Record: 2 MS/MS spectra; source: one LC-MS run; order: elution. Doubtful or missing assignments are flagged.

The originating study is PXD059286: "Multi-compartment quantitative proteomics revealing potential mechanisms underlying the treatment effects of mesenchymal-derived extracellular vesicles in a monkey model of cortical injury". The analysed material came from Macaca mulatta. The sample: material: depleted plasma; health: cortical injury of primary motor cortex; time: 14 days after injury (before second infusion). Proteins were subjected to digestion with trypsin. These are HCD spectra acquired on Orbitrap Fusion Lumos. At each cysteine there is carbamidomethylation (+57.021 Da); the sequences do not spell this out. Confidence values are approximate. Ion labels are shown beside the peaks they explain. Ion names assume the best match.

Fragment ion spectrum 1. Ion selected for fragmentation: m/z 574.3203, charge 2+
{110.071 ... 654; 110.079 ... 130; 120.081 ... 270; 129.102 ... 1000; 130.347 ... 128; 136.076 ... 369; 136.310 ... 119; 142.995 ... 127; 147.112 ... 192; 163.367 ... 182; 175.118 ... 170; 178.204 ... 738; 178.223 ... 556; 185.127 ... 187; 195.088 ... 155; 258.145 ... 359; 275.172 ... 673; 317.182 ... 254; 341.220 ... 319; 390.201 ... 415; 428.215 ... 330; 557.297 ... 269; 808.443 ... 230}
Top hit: unknown

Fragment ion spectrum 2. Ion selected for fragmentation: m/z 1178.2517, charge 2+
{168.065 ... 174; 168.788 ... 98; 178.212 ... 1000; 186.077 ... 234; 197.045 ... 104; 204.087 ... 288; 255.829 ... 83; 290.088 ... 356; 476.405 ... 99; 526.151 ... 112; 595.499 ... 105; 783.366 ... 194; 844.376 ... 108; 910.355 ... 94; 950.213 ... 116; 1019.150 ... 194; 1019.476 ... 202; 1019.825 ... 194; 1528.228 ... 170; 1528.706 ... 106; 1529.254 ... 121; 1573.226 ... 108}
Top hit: no peptide assigned